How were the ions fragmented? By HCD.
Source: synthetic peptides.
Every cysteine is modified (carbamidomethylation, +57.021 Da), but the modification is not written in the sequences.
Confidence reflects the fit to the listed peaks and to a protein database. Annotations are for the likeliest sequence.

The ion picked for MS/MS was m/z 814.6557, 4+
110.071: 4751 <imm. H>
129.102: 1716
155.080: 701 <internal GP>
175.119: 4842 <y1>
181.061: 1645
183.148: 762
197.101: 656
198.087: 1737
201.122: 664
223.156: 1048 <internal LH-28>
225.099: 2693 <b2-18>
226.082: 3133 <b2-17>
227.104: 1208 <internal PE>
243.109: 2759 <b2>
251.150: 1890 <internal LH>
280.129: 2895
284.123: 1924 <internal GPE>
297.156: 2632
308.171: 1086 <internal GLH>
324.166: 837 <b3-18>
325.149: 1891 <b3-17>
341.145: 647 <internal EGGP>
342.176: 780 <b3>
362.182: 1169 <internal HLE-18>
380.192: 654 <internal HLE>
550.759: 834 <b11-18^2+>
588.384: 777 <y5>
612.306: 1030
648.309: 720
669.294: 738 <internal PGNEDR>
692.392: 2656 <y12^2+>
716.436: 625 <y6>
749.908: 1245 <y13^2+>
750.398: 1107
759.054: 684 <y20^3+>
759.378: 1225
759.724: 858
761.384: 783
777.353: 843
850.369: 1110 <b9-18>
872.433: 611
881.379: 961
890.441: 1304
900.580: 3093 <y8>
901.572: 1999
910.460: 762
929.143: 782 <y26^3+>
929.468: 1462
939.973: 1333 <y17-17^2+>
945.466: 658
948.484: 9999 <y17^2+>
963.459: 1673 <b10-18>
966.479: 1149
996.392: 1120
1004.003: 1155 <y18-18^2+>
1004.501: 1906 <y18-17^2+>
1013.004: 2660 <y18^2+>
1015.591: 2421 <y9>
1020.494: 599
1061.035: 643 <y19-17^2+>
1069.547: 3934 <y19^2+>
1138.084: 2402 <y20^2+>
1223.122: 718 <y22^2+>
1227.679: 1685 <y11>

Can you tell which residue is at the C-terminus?
Arginine, R.

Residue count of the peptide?
Number of residues: 30.

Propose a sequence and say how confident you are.
1) QNVEGGPEGLHLEPGNEDRPDDALQTALKR [near certain, 99%]

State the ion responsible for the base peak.
The annotation at m/z 948.484 is y17^2+, which stands for the last 17 residues (PGNEDRPDDALQTALKR), charge 2+.

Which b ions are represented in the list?
b2 and b3.

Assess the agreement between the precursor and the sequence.
A theoretical m/z of 814.6552 puts the error at +0.6 ppm.

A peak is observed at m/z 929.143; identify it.
The ion at m/z 929.143 is y26^3+, corresponding to the last 26 residues (GGPEGLHLEPGNEDRPDDALQTALKR), charge 3+.